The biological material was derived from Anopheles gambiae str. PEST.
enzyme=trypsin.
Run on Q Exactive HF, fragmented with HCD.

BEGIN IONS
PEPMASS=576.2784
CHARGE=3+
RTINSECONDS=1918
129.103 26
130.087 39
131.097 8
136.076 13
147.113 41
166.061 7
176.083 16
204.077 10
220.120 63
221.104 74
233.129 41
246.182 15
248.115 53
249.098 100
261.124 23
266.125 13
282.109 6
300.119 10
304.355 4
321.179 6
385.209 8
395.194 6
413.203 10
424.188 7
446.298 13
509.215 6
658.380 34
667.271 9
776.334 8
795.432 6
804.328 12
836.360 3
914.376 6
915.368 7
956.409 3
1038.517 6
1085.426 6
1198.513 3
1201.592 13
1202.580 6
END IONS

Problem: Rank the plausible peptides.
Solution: QHPYYENHPDSLVK - confident, 99%

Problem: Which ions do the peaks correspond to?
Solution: {"y(1)-H2O": 129.10, "y(1)-NH3": 130.09, "Imm-Y": 136.08, "y(1)": 147.11, "internal-PY-CO": 233.13, "y(2)": 246.18, "b(2)-H2O": 248.12, "b(2)-NH3": 249.10, "internal-PY": 261.12, "b(2)": 266.13, "internal-PDS-H2O": 282.11, "internal-PDS": 300.12, "y(6)-NH3++": 321.18, "internal-PDSL": 413.20, "internal-PYY": 424.19, "y(4)": 446.30, "b(4)-NH3": 509.22, "y(6)": 658.38, "internal-PYYEN": 667.27, "y(7)": 795.43, "internal-PYYENH": 804.33, "b(7)-H2O": 914.38, "b(7)-NH3": 915.37, "y(9)": 1038.52, "y(10)": 1201.59}

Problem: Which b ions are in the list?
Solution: b2.